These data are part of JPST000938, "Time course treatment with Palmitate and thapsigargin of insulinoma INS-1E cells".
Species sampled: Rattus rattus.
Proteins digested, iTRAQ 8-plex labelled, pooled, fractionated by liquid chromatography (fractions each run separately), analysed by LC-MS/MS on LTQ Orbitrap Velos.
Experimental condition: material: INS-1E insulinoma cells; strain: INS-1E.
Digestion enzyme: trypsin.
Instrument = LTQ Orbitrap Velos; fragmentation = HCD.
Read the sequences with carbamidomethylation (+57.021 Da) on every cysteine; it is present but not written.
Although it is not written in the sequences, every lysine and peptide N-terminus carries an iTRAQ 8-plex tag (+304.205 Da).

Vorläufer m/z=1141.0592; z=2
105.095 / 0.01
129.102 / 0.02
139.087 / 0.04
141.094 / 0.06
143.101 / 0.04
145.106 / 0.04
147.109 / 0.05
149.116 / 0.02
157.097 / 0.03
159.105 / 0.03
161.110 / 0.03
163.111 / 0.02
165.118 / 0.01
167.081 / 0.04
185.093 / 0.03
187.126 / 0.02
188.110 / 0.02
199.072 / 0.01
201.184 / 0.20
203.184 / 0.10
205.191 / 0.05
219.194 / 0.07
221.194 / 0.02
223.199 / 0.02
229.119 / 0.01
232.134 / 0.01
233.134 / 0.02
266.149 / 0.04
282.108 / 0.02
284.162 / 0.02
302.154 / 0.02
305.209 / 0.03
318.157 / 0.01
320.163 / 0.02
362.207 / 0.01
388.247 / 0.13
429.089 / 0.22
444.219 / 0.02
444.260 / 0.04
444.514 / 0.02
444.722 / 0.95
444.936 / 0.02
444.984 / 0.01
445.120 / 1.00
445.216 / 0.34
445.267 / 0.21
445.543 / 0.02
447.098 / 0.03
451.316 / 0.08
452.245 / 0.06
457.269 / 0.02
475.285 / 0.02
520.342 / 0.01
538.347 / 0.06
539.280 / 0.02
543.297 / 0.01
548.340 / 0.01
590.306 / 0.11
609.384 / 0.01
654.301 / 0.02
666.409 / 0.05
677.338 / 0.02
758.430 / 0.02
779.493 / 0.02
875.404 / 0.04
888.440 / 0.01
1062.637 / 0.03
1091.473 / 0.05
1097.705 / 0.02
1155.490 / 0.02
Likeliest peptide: M[Oxidation]SDSM[Oxidation]DTDPSVLGASK
Probability correct: 0.90
Chemical formula: C79[13C]14H157N23[15N]2O36S2 | Precursor error: -1.6 ppm | Share of listed intensity explained: 11% | Neutral mass: 2280.104 Da | Order not fixed by the main ion series: S4-D8, P9-V11
Peak annotations:
y1 +K: 451.316
y2 +S: 538.347
y3 +A: 609.384
y4 +G: 666.409
y5 +L: 779.493
y8 +PSV: 1062.637
b1 +M[Oxidation]: 452.245
b2 +S: 539.280
b3 +D: 654.301
y2-H2O: 520.342
b2-CH4SO: 475.285
b3-CH4SO: 590.306
b4-CH4SO: 677.338
intact tag: 305.209